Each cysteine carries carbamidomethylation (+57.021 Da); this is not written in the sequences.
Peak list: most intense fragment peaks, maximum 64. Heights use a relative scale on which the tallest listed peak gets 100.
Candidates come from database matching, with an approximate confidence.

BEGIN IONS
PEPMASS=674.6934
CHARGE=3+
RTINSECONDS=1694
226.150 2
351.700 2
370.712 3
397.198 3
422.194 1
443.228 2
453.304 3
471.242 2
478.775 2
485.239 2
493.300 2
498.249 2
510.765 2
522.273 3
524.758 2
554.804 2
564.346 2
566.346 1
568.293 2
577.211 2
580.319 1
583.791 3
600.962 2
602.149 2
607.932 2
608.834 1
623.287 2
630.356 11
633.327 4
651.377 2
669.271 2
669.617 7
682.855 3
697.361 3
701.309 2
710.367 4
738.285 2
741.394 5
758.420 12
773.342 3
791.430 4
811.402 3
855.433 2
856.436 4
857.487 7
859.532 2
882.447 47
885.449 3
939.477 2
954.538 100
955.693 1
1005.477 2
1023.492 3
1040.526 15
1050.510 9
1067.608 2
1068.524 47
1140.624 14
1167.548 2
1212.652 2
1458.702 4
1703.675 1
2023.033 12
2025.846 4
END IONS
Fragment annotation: b8-H2O^2+ (397.20), b6 (564.35), y6 (630.36), b7 (651.38), y7-NH3 (741.39), y7 (758.42), b8 (811.40), y8 (857.49), b9 (882.45), y9 (954.54), a10 (1040.53), b10-H2O (1050.51), b10 (1068.52), y10 (1140.62), y13 (1458.70)
Proposed sequence: APKPVASCAWPVQPGMVVK
Match probability: 0.90
Modifications: only the fixed ones
Formula: C92H148N24O23S2
Error: -0.3 ppm
Cleavages seen: 8 of 18
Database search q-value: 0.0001
Protein: NADH-ubiquinone oxidoreductase 78 kDa subunit, mitochondrial (PDIGIT_LOCUS3980, A0A9W4XGM6)
Residues: 88-106
Protein's organism: Periconia digitata
Precursor neutral mass: 2021.058 Da

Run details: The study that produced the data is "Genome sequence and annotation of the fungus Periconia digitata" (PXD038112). Organism of origin: Periconia digitata. Experimental condition: strain: Y3 (CNCM I-4278); material: mycelium. Digest: trypsin. The mass spectrometer was timsTOF Pro.